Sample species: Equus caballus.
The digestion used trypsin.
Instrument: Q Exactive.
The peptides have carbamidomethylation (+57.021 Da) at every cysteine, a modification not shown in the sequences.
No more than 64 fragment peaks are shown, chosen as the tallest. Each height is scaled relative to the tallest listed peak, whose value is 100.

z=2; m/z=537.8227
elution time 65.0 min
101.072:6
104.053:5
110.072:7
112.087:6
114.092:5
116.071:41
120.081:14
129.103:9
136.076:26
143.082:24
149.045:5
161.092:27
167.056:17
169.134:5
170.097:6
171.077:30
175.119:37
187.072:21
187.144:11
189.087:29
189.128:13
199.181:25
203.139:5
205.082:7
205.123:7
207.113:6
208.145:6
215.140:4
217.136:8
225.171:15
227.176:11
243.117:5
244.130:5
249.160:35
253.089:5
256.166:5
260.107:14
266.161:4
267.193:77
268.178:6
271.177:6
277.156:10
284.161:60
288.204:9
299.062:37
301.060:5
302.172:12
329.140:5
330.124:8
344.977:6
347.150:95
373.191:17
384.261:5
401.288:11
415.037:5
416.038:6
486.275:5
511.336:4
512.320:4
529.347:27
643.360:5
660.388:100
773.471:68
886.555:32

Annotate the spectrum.
immonium Q 101.072; immonium M 104.053; immonium R-NH3 112.087; a2 161.092; b2-H2O 171.077; y1 175.119; int. TL-CO 187.144; b2 189.087; int. LI-CO 199.181; int. TL 215.140; int. LI 227.176; int. MQ 260.107; y2-NH3 271.177; b3-H2O 284.161; y2 288.204; b3 302.172; int. IMQ 373.191; y3-NH3 384.261; y3 401.288; int. LIMQ 486.275; y4-H2O 511.336; y4-NH3 512.320; y4 529.347; y5-NH3 643.360; y5 660.388; y6 773.471; y7 886.555

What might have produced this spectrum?
STLIMQLLR (confidence 0.99)

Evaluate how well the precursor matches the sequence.
Error +3.9 ppm vs. calculated m/z 537.8206.